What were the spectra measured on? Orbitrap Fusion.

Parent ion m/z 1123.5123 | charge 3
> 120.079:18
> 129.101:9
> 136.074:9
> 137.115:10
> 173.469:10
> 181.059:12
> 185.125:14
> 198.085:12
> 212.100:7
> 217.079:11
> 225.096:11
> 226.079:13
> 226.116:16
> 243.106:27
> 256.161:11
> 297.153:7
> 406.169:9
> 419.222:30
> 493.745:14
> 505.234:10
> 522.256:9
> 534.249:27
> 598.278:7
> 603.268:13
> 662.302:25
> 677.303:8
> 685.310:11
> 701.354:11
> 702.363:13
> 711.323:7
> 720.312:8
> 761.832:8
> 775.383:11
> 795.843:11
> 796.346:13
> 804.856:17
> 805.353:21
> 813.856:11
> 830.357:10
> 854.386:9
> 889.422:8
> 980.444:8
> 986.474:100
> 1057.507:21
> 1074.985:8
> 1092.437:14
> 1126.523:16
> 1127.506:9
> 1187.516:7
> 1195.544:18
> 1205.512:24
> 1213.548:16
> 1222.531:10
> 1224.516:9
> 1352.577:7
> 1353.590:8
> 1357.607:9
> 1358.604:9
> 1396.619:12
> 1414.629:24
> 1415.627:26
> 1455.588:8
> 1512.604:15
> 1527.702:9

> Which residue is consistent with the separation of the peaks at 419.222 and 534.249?
Peak-to-peak difference 115.027; matches aspartate (D), residue mass 115.027.

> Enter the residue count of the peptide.
The peptide has 32 residues.

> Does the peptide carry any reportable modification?
The answer is yes: carbamidomethylation on C9, phosphorylation on S23 and a heavy SILAC label on R32.

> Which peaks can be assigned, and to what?
185.125: y1
256.161: y2
419.222: y3
534.249: y4
662.302: y5
775.383: y6
889.422: y7
986.474: y8
493.745: y8^2
1057.507: y9
1224.516: y10
1455.588: y13
1512.604: y14
243.106: b2
1222.531: b12
685.310: b13^2
1126.523: y10-H3PO4
1213.548: y11-H3PO4
1357.607: y13-H3PO4
1414.629: y14-H3PO4
1527.702: y15-H3PO4
804.856: y15-NH3^2
854.386: y16-NH3^2
1415.627: y28-H3PO4^2
225.096: b2-H2O
226.079: b2-NH3
522.256: b5-H2O
1092.437: b11-NH3
1205.512: b12-NH3
603.268: b12-NH3^2
1352.577: b13-NH3
720.312: b14-NH3^2
813.856: b16-H2O^2
212.100: NP internal
120.079: Imm-F
136.074: Imm-Y
805.353: y15-NH3^2 M+1
1353.590: b13-NH3 M+1
1358.604: y13-H3PO4 M+1

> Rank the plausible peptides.
QNPTVGSHC(+57.02)AGLFSTSVLGGSSS(+79.97)APNLQDYAR(+10.01)
Reliability: 0.90
Competing matches: QNPTVGSHC(+57.02)AGLFSTSVLGGSS(+79.97)SAPNLQDYAR(+10.01) (prob. 0.05)

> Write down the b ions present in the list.
b2, b12 and b13.

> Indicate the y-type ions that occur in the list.
y1, y2, y3, y4, y5, y6, y7, y8, y9, y10, y13 and y14.

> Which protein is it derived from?
Inositol hexakisphosphate and diphosphoinositol-pentakisphosphate kinase 2 (PPIP5K2, O43314), residues 1052 to 1083.

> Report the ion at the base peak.
m/z 986.474 is assigned as y8, that is, the last 8 residues (PNLQDYAR), charge 1+.